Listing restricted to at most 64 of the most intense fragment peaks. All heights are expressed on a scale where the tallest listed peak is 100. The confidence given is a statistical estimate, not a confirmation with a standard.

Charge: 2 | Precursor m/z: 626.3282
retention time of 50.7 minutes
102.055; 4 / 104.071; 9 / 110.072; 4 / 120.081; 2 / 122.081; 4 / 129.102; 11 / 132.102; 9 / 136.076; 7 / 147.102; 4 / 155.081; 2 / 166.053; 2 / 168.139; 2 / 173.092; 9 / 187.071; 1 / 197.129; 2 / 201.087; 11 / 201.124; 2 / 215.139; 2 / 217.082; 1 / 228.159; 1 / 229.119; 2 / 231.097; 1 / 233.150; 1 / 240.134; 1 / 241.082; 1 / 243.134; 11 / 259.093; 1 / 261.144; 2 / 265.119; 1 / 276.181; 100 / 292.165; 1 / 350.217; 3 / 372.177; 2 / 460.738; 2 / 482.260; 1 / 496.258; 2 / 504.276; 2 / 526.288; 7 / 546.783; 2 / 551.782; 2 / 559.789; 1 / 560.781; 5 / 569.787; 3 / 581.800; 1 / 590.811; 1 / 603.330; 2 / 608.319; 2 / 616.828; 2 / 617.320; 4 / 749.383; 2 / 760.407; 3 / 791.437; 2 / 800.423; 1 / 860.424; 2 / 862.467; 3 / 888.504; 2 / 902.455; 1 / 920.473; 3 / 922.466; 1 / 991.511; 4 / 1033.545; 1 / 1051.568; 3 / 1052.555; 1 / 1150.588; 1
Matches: {"AEYKKEIEEL": "99%"}
Elemental formula: C56H90N12O20 | Monoisotopic mass: 1250.6394 Da | Explained intensity: 32% | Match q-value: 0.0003 | Protein match: Nuclear autoantigenic sperm protein (NASP, P49321) | Residues: 633-642 | Stretches of unproven order: K5-E6
Peak labels:
| m/z | ion |
|---|---|
| 102.055 | imm E |
| 132.102 | y1 |
| 136.076 | imm Y |
| 173.092 | a2 |
| 201.087 | b2 |
| 243.134 | y2-18 |
| 261.144 | y2 |
| 372.177 | y3-18 |
| 496.258 | b8^2 |
| 526.288 | y8^2 |
| 560.781 | b9^2 |
| 581.800 | y9-18^2 |
| 590.811 | y9^2 |
| 617.320 | prec-18^2 |
| 749.383 | b6 |
| 760.407 | y6 |
| 862.467 | b7 |
| 888.504 | y7 |
| 991.511 | b8 |
| 1051.568 | y8 |

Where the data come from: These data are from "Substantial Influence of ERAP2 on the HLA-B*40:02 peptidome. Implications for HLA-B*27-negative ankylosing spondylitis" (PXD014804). Sample species: Homo sapiens. Experimental condition: strain: HMy2.C1R transfected with HLA-B*40:02; material: B lymphoblastoid cells; extract: HLA class I-bound peptides (W6/32 immunoaffinity, acid elution). Measurement was carried out with no protease digestion. Recorded with HCD fragmentation (instrument: Q Exactive).